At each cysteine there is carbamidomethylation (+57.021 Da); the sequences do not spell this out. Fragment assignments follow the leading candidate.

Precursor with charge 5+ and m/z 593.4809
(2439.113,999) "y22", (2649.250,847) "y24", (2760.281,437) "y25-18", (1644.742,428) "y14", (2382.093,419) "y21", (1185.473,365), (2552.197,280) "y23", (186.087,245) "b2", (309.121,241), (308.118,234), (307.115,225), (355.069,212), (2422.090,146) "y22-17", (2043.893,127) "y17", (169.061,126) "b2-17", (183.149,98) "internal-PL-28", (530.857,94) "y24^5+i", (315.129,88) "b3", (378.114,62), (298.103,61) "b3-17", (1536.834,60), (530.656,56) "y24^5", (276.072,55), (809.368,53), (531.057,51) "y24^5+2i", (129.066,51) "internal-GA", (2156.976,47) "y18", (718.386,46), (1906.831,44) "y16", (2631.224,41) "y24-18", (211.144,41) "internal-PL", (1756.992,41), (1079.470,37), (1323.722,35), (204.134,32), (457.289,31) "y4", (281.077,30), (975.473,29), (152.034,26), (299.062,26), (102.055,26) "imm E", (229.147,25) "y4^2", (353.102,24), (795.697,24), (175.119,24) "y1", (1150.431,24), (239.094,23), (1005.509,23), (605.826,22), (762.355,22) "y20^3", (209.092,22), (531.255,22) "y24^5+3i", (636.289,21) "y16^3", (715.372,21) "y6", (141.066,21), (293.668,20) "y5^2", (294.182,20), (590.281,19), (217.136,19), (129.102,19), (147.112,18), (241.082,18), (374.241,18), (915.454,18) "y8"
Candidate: GQEPLGPGALHFDLRDDDDAEEEGPKR, near certain
Chemical formula: C125H191N37O47
Monoisotopic mass: 2962.3693 Da
Backbone bonds with an ion: 15 of 26
Organism: Homo sapiens
Observed mass: 2962.368 Da

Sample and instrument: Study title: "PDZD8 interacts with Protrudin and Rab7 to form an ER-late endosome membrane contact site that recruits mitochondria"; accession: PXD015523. The sample is from Homo sapiens. Experimental condition: strain: HCT116; material: cells; treatment: DSP crosslinking; extract: immunoprecipitation, on-bead tryptic digest. Peptides were generated by digestion with trypsin. Data acquired on Q Exactive Plus. The peak lists were processed by MaxQuant, which moves fragments of known charge to their 1+ m/z.